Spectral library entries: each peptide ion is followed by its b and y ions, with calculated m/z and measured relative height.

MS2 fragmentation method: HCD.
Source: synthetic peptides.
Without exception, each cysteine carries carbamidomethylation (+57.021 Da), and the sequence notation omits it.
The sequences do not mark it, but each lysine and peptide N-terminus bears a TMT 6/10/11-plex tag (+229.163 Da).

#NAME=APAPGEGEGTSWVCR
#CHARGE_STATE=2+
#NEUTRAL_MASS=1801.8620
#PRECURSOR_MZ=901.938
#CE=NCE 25
#m/e  Rel. Int.  label
301.207  100  b1
1502.669  62  y14
751.838  40  y14(2+)
667.793  36  y12(2+)
469.297  33  b3
1334.579  26  y12
865.398  18  y7
1051.463  15  y9
938.478  11  b8
175.119  8  y1
1468.727  4  b13
335.150  3  y2
398.260  3  b2
703.312  3  y13(2+)
1096.547  3  b10
1183.579  3  b11
1369.659  3  b12
1405.616  3  y13
1628.758  3  b14
434.218  2  y3
707.329  2  y5
809.435  2  b7
1237.527  2  y11
623.371  1  b5
995.500  1  b9
1180.505  1  y10

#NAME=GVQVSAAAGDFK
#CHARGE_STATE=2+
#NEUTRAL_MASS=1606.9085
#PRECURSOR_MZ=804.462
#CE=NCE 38
#m/e  Rel. Int.  label
523.344  100  y2
514.319  90  b3
386.260  49  b2
613.387  36  b4
287.192  35  b1
700.419  31  b5
376.276  29  y1
771.456  29  b6
1085.579  28  b10
842.493  27  b7
995.536  27  y8
695.393  24  y4
766.430  23  y5
837.467  19  y6
913.530  15  b8
908.504  12  y7
1094.604  12  y9
638.371  8  y3
1222.663  8  y10
970.552  5  b9
1232.647  3  b11

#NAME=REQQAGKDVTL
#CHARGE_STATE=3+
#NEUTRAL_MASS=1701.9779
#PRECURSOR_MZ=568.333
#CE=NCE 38
#m/e  Rel. Int.  label
233.150  100  y2
322.190  71  b3(2+)
515.314  71  b2
686.391  64  b8(2+)
258.161  57  b2(2+)
386.219  50  b4(2+)
132.102  36  y1
193.639  29  b1(2+)
643.372  29  b3
421.738  21  b5(2+)
861.524  21  y6
386.271  14  b1
932.561  14  y7
450.248  7  b6(2+)
628.877  7  b7(2+)
659.364  7  y10(2+)
899.490  7  b6

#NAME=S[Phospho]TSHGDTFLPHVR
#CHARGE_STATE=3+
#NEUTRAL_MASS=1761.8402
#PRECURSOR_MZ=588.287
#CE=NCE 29
#m/e  Rel. Int.  label
508.299  100  y4
447.681  39  b6(2+)
498.216  26  b2
621.383  24  y5
571.740  22  b8(2+)
361.657  17  b4(2+)
768.452  17  y6
869.499  16  y7
254.653  15  y4(2+)
1041.548  15  y9
175.119  13  y1
628.281  13  b9(2+)
390.168  10  b5(2+)
589.807  9  y10(2+)
984.526  7  y8
411.246  6  y3
397.169  4  b1
274.187  3  y2
311.195  3  y5(2+)
585.248  3  b3
683.847  2  y12(2+)
722.307  2  b4
206.127  1  y3(2+)
521.277  1  y9(2+)
633.323  1  y11(2+)
794.872  1  b12(2+)
894.356  1  b6

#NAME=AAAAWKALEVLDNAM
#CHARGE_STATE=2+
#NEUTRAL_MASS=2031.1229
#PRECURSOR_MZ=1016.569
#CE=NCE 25
#m/e  Rel. Int.  label
849.503  100  b12(2+)
942.043  93  b14(2+)
791.990  52  b11(2+)
735.448  49  b10(2+)
906.525  47  b13(2+)
685.913  23  b9(2+)
621.392  10  b8(2+)
514.319  8  b4
1057.656  6  b6
301.207  5  b1
443.282  5  b3
563.249  5  y5
662.318  5  y6
372.244  4  b2
564.850  4  b7(2+)
700.398  4  b5
1241.777  4  b8
1370.820  4  b9
791.360  3  y7
1128.693  3  b7
1469.888  3  b10
335.138  2  y3
904.444  2  y8
1332.740  2  y10
450.165  1  y4
975.482  1  y9
1518.819  1  y11
1589.856  1  y12

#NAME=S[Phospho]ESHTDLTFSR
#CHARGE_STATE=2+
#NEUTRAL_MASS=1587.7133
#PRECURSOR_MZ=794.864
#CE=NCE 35
#m/e  Rel. Int.  label
623.351  100  y5
175.119  29  y1
1063.517  19  y9
483.692  18  b6(2+)
839.426  18  y7
976.485  15  y8
397.169  13  b1
510.267  13  y4
738.378  13  y6
409.219  11  y3
262.151  9  y2
1192.559  9  y10
488.746  4  y8(2+)
540.234  4  b7(2+)
966.377  4  b6
613.243  2  b3

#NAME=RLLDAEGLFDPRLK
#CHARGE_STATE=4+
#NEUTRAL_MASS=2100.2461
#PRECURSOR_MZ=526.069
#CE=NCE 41
#m/e  Rel. Int.  label
371.760  100  y4(2+)
364.237  15  b4(2+)
680.377  14  b10(2+)
492.787  12  b7(2+)
489.360  7  y2
549.329  6  b8(2+)
464.277  5  b6(2+)
376.276  4  y1
984.568  4  b7
622.864  2  b9(2+)
727.466  2  b4
323.234  1  y3(2+)
386.271  1  b1
399.755  1  b5(2+)
927.546  1  b6
1097.652  1  b8

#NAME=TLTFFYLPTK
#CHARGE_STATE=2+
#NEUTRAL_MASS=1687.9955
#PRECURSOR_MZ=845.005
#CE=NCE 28
#m/e  Rel. Int.  label
574.376  100  y3
1115.634  39  b7
839.486  28  b5
687.460  26  y4
850.524  26  y5
1002.550  25  b6
545.350  24  b3
444.302  23  b2
692.418  22  b4
331.218  18  b1
997.592  16  y6
376.276  14  y1
1245.708  12  y8
1144.660  11  y7
1358.792  5  y9
477.323  2  y2
1313.734  2  b9

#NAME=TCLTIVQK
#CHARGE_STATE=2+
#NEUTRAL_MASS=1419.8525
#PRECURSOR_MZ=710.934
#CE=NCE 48
#m/e  Rel. Int.  label
705.380  100  b4
491.249  89  b2
604.333  67  b3
376.276  60  y1
331.218  58  b1
504.334  41  y2
603.403  30  y3
818.464  24  b5
716.487  9  y4
917.533  7  b6